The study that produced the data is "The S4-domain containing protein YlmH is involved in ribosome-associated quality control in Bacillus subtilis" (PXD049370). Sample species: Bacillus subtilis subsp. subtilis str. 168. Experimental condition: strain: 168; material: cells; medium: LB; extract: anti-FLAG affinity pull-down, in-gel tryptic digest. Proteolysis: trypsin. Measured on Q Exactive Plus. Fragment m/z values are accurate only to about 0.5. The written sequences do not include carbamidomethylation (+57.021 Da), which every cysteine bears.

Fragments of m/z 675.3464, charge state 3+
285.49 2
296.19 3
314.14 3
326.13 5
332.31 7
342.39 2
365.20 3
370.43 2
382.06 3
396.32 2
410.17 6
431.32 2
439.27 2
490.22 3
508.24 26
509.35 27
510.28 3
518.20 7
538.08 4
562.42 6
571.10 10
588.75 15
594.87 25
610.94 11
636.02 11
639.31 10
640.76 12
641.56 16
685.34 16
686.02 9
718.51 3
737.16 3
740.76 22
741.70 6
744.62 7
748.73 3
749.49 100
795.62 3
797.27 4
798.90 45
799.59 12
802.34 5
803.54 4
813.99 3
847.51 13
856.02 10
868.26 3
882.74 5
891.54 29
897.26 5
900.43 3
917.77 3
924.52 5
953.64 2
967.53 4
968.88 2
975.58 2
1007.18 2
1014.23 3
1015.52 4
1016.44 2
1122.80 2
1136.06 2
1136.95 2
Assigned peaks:
924.52 y(8)
685.34 y(12)++
749.49 y(13)++ +Q
798.90 y(14)++ +V
856.02 y(15)++ +N
571.10 y(15)+++
891.54 y(16)++ +A
594.87 y(16)+++
314.14 b(3) +EIA
640.76 y(11)-H2O++
296.19 b(3)-H2O
410.17 b(4)-H2O
509.35 b(5)-H2O
Sequence: EIANVQAQMDAIHQSIQK (prob. 0.90)
Modified residues: none
Elemental formula: C85H142N26O29S
Calculated monoisotopic mass: 2023.0157 Da
Precursor error: +0.8 ppm
Explained intensity: 50%
Backbone bonds with an ion: 6 of 17
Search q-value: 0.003
Protein match: Methyl-accepting chemotaxis protein TlpC (tlpC, P39209)
Order not shown by the fragments: E1-I2, A7-D10, A11-K18